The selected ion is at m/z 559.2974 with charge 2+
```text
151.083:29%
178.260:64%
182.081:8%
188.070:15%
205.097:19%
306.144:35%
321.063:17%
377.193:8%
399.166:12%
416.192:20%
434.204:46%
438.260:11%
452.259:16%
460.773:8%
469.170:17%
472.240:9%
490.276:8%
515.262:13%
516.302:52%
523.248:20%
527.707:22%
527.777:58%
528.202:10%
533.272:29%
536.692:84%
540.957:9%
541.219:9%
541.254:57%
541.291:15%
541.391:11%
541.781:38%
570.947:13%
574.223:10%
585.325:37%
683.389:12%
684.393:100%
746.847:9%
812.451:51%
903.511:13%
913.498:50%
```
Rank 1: KDLDLVQTW (confidence 0.99)
Monoisotopic mass: 1116.5815 Da | From protein: Microtubule-actin cross-linking factor 1, isoforms 1/2/3/4/5 (MACF1, Q9UPN3) | Residues: 965-973 | Species: Homo sapiens | Residues the ladder does not order: K1-D4
Fragment assignments: 205.097 y1 | 306.144 y2 | 434.204 y3 | 533.272 y4 | 472.240 b4 | 585.325 b5 | 684.393 b6 | 812.451 b7 | 913.498 b8 | 416.192 y3-H2O | 515.262 y4-H2O

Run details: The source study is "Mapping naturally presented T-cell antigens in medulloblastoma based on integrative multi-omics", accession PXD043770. The sample was taken from Homo sapiens. Experimental condition: material: brain tumor tissue; clinical group: medulloblastoma; extract: HLA class I immunoprecipitation (W6/32). Measurement was carried out with no protease digestion. Fragmentation: CID; instrument: Orbitrap Fusion Lumos.